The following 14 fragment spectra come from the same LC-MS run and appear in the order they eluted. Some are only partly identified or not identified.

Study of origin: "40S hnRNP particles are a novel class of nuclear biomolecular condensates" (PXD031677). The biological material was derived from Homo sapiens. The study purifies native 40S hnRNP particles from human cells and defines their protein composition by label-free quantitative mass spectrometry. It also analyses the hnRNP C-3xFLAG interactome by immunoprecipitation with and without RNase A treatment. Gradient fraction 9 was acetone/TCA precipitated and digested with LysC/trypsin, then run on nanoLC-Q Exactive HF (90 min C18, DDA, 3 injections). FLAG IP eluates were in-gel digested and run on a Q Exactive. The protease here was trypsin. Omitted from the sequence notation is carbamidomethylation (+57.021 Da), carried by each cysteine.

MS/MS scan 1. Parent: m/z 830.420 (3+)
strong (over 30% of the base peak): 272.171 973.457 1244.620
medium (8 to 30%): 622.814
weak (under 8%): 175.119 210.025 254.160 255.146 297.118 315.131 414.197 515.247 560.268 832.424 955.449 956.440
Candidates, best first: unidentified

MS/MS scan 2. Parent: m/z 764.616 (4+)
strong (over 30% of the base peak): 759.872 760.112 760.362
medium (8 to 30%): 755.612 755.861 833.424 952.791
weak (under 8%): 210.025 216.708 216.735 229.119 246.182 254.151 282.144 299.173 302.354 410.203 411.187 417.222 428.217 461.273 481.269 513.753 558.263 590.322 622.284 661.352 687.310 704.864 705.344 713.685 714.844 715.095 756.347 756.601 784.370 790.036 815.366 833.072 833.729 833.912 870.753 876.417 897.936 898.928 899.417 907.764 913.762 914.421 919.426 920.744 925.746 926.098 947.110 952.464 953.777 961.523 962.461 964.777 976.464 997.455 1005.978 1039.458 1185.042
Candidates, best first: unknown

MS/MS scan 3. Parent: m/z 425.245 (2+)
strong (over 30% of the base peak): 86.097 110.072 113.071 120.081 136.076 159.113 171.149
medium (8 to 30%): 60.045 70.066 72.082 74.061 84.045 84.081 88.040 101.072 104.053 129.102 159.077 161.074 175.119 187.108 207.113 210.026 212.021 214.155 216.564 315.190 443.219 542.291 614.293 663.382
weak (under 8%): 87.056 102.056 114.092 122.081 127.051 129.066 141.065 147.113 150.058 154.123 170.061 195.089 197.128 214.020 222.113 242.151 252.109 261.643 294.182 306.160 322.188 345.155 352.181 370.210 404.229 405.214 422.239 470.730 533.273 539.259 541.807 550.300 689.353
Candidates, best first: {"SVLQQFK": "80%", "something else": "20%"}
Peak annotations: 60.045 a1, 72.082 imm V, 84.045 imm Q-NH3, 84.081 imm K-NH3, 86.097 imm L/I, 101.072 imm Q, 120.081 imm F, 129.102 y1-H2O, 147.113 y1, 159.113 a2, 187.108 b2, 294.182 y2, 370.210 internal LQQ, 404.229 y3-H2O, 405.214 y3-NH3, 422.239 y3, 533.273 y4-NH3, 550.300 y4, 663.382 y5

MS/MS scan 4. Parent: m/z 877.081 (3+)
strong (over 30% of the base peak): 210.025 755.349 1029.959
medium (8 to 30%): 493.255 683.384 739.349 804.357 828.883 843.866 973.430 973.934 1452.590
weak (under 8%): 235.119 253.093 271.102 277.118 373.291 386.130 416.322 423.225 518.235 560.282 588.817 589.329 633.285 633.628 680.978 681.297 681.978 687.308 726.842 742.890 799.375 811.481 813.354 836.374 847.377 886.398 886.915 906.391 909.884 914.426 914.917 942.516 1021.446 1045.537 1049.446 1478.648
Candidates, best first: {"GRENYSSYSSFSSPHMKPAPVGSR as its M+1 isotope": "60%", "something else": "40%"}
Peak annotations: 588.817 y11^2, 683.384 y7, 811.481 y8, 843.866 b15^2, 942.516 y9, 973.430 b17^2, 973.934 b17^2 isotope, 1452.590 b13

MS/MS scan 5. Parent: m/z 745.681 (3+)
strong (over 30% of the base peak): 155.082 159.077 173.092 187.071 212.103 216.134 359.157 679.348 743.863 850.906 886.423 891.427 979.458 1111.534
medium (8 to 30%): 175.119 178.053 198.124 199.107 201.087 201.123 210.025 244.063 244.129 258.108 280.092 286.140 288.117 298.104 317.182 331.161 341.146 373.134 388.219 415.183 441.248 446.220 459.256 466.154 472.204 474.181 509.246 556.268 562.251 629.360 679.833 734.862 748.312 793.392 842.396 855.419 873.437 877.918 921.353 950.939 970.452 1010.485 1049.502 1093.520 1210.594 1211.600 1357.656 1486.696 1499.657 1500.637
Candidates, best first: {"GPPGGN(deam)RGGFQNRGGGSGGGGNYR as its M+1 isotope": "15%", "GPPGGNRGGFQN(deam)RGGGSGGGGNYR as its M+1 isotope": "15%", "GPPGGNRGGFQNRGGGSGGGGNYR as its M+2 isotope": "10%", "GPPGGNRGGFQ(deam)NRGGGSGGGGNYR as its M+1 isotope": "10%", "something else": "50%"}
A deamidated peptide is hard to tell from a heavier isotope of the unmodified one.
Peak annotations (best match): 155.082 b2, 175.119 y1, 509.246 y4, 562.251 b12-NH3^2

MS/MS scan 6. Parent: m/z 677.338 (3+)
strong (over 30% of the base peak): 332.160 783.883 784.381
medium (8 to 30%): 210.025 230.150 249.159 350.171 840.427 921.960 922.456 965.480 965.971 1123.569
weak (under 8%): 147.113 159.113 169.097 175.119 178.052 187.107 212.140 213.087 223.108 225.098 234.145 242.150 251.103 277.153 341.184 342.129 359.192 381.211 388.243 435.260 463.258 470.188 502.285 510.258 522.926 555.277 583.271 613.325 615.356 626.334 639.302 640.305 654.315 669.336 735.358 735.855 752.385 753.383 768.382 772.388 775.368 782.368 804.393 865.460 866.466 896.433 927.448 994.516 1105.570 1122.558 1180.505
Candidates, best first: {"VSYIPDEQIAQGPENGRR as its M+1 isotope": "65%", "VSYIPDEQ(deam)IAQGPENGRR": "15%", "VSYIPDEQIAQ(deam)GPENGRR": "5%", "something else": "15%"}
Peak annotations (best match): 159.113 a2, 169.097 b2-H2O, 175.119 y1, 187.107 b2, 213.087 internal PD, 223.108 internal SY-CO, 242.150 internal QI, 249.159 internal YI-CO, 251.103 internal SY, 277.153 internal YI, 332.160 b3-H2O, 342.129 internal PDE, 350.171 b3, 388.243 y3, 435.260 a4, 463.258 b4, 470.188 internal PDEQ, 502.285 y4, 583.271 internal PDEQI, 613.325 y11^2, 654.315 internal PDEQIA, 669.336 y12-NH3^2, 735.358 y13^2, 735.855 y13^2 isotope, 768.382 y7-NH3, 775.368 y14-NH3^2, 783.883 y14^2, 784.381 y14^2 isotope, 840.427 y15^2, 896.433 y8-NH3, 921.960 y16^2, 922.456 y16^2 isotope, 965.480 y17^2

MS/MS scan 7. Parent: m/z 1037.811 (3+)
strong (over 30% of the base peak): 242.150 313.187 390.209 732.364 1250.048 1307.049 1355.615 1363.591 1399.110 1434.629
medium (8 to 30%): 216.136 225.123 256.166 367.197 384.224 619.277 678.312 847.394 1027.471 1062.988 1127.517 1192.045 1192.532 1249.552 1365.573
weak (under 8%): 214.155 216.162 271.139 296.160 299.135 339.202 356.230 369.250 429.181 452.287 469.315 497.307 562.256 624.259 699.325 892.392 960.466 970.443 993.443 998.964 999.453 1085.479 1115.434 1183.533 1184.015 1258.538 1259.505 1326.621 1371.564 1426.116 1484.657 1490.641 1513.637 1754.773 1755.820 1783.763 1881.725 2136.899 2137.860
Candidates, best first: {"LFTSAEETFSHCKSEHQFNIDSMVHK as its M+2 isotope": "50%", "something else": "50%"}
Peak annotations: 699.325 y6-NH3, 998.964 y16^2, 999.453 y25^3, 1754.773 b15

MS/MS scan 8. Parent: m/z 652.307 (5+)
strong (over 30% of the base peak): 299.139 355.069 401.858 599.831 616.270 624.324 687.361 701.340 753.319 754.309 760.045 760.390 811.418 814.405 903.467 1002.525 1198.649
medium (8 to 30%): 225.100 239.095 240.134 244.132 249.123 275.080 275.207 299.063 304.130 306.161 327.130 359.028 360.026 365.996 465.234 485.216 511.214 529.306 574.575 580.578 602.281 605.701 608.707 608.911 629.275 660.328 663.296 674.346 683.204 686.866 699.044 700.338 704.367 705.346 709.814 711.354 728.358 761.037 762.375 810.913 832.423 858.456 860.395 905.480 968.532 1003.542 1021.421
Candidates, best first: {"SKDKNQCCPICNMTFSSPVVAQSHYLGK as its M+1 isotope": "90%"}
Peak annotations: 485.216 internal PICN, 511.214 b8^2, 599.831 y11^2, 616.270 b10^2, 686.866 y13^2, 687.361 y13^2 isotope, 701.340 b6, 704.367 y6, 753.319 b12^2, 760.390 y14^2, 810.913 y15^2, 811.418 y15^2 isotope, 814.405 y7-H2O, 832.423 y7, 903.467 y8, 1002.525 y9, 1021.421 b8, 1198.649 y11

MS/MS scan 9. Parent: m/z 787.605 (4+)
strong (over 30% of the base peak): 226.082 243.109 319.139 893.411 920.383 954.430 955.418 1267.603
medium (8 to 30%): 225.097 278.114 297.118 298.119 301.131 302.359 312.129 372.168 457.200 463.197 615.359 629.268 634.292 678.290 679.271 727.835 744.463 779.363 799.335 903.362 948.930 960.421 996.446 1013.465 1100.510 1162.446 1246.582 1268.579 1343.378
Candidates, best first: {"NQSQGYNQWQQGQFWGQKPWSQHYH": "90%"}
Peak annotations: 225.097 b2-H2O, 226.082 b2-NH3, 243.109 b2, 278.114 internal YN, 301.131 y2-H2O, 312.129 b3-H2O, 319.139 y2, 372.168 internal WGQ, 463.197 internal QGYN, 634.292 y10^2, 678.290 b6, 893.411 y14^2, 903.362 b8-NH3, 920.383 b8, 948.930 y15-NH3^2, 954.430 y7, 1267.603 y10

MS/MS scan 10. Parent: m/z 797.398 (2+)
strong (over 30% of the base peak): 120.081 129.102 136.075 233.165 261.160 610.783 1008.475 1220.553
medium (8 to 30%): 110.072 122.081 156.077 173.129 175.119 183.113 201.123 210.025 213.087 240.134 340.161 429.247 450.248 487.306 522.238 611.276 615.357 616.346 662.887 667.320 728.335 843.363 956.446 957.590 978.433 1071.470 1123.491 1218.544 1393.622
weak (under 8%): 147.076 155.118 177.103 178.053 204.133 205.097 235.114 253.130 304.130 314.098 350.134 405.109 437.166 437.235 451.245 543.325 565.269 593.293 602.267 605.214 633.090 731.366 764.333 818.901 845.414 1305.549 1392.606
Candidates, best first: {"FLIPDYNDEIRQA": "99%"}
Peak annotations: 120.081 imm F, 136.075 imm Y, 213.087 internal PD, 233.165 a2, 261.160 b2, 487.306 y4, 602.267 y10-NH3^2, 610.783 y10^2, 616.346 y5, 667.320 y11^2, 731.366 y6, 845.414 y7, 1008.475 y8, 1123.491 y9, 1220.553 y10

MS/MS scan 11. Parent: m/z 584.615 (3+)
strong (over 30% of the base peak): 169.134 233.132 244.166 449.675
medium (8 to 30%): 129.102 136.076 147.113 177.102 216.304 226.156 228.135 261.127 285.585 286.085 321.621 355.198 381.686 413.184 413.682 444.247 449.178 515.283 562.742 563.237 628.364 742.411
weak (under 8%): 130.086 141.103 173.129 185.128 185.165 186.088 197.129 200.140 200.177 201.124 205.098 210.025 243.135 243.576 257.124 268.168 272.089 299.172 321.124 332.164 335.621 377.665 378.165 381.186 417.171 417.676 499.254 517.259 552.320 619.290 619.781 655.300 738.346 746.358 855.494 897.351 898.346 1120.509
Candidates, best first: {"M(ox)IAGQVLDINLAAEPK with an iron(III) ion in place of three protons (+52.911 Da) (unlocalised)": "90%"}
Peak annotations: 129.102 y1-H2O, 130.086 y1-NH3, 147.113 y1, 197.129 b2-CH4SO, 226.156 y2-H2O, 233.132 a2, 244.166 y2, 257.124 internal AGQ, 261.127 b2, 268.168 b3-CH4SO, 299.172 internal NLA, 332.164 b3, 355.198 y3-H2O, 444.247 y4, 515.283 y5, 628.364 y6, 742.411 y7, 746.358 y14^2, 855.494 y8

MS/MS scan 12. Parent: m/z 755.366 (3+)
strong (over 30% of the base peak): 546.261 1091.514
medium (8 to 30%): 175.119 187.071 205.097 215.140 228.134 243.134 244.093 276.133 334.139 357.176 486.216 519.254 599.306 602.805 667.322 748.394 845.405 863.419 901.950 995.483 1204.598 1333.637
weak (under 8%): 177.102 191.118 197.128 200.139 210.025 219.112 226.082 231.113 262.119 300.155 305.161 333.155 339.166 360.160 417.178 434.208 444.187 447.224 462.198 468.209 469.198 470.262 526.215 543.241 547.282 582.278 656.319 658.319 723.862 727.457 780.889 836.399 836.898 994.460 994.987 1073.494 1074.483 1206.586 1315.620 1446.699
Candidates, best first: {"GAFGEIENIELPMDTKTNER": "98%"}
Peak annotations: 175.119 y1, 177.102 internal FG-CO, 187.071 internal GE, 191.118 internal AF-CO, 200.139 internal NI-CO, 205.097 internal FG, 215.140 internal EI-CO, 219.112 internal AF, 226.082 internal EN-H2O, 228.134 internal NI, 243.134 internal EI, 244.093 internal EN, 276.133 b3, 300.155 internal GEI, 305.161 a4, 333.155 b4, 334.139 internal FGE, 339.166 internal IEN-H2O, 357.176 internal IEN, 444.187 b5-H2O, 447.224 internal FGEI, 462.198 b5, 470.262 internal IENI, 486.216 internal EIEN, 519.254 y4, 546.261 y9^2, 602.805 y10^2, 658.319 y11-H2O^2, 667.322 y11^2, 723.862 y12^2, 748.394 y6, 780.889 y13^2, 836.399 y14-H2O^2, 836.898 y14-NH3^2, 845.405 y14^2, 863.419 y7, 901.950 y15^2, 994.460 y8, 994.987 y17^2, 995.483 y17^2 isotope, 1073.494 y9-H2O, 1074.483 y9-NH3, 1091.514 y9, 1204.598 y10, 1315.620 y11-H2O, 1333.637 y11

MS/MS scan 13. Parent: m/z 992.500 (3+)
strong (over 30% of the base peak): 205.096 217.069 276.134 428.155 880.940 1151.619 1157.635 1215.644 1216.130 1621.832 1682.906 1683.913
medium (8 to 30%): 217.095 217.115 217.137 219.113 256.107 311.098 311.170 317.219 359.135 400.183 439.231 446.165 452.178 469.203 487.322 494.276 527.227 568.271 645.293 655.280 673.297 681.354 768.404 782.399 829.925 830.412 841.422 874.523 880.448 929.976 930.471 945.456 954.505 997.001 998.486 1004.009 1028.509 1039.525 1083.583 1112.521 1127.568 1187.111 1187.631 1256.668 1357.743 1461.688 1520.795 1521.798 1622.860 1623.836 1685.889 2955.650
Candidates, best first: {"GDWSVGAPGGVQEITYTVPADKCGLVIGK as its M+1 isotope": "70%", "GDWSVGAPGGVQ(deam)EITYTVPADKCGLVIGK": "10%", "something else": "20%"}
A deamidated peptide is hard to tell from a heavier isotope of the unmodified one.
Peak annotations (best match): 311.170 internal PGGV, 317.219 y3, 359.135 b3, 428.155 b4-H2O, 439.231 internal PGGVQ, 446.165 b4, 527.227 b5-H2O, 568.271 internal PGGVQE, 655.280 b7-H2O, 673.297 b7, 874.523 y8, 1151.619 y22^2, 1157.635 y11, 1187.111 y23^2, 1215.644 y24^2, 1256.668 y25-NH3^2, 1357.743 y13, 1520.795 y14, 1521.798 y14 isotope, 1621.832 y15

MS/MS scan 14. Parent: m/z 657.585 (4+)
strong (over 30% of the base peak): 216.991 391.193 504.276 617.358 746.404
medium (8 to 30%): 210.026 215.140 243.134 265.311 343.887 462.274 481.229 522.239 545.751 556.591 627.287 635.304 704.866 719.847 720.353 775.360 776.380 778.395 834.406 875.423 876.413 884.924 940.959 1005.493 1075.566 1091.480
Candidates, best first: {"QTTKSELLSQLQQHEEESRAQR as its M+1 isotope": "35%", "something else": "65%"}
Peak annotations: 617.358 y5, 635.304 y10^2, 746.404 y6, 875.423 y7, 940.959 b16^2, 1005.493 b17^2